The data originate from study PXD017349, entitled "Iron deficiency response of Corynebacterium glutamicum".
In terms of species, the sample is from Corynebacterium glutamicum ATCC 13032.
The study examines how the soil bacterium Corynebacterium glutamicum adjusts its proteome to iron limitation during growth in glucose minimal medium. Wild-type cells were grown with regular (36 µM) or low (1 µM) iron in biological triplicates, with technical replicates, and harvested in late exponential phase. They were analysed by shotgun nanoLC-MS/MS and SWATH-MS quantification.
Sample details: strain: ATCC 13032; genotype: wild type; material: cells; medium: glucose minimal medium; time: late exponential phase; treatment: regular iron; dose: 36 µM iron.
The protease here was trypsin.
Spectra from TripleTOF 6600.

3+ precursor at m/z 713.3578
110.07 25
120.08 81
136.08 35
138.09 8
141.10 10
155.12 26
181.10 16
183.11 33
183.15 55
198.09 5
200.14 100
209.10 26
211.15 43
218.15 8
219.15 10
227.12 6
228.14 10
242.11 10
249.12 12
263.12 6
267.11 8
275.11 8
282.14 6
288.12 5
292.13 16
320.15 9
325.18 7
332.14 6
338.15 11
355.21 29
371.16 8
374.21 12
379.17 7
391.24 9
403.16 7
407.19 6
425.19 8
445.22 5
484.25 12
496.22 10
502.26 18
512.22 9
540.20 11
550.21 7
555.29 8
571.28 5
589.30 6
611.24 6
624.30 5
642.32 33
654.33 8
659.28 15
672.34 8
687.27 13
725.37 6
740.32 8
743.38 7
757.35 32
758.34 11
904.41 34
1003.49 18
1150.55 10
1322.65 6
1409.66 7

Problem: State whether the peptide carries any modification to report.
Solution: No, none to report.

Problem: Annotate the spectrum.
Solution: Imm-H = 110.07, Imm-F = 120.08, Imm-Y = 136.08, internal LP-CO = 183.15, a_2 = 200.14, internal HA = 209.10, internal LP = 211.15, y_2 = 218.15, b_2 = 228.14, internal YQ = 292.13, b_3 = 325.18, internal AEH = 338.15, y_3 = 355.21, internal PIY = 374.21, y_7²⁺ = 379.17, internal STAF = 407.19, y_4 = 484.25, internal PIYQ = 502.26, y_5 = 555.29, internal PIYQS = 589.30, y_6 = 642.32, y_7-NH3 = 740.32, y_7 = 757.35, y_8 = 904.41, y_9 = 1003.49, y_10 = 1150.55, y_12 = 1322.65, y_13 = 1409.66

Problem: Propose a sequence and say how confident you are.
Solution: NLPIYQSTAFVFDSAEHAK
Conf.: 99%
Runners-up: -

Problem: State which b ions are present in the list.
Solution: b2 and b3.

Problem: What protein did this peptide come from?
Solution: O-acetyl-L-homoserine sulfhydrylase (metY, Q79VI4), residues 33 to 51.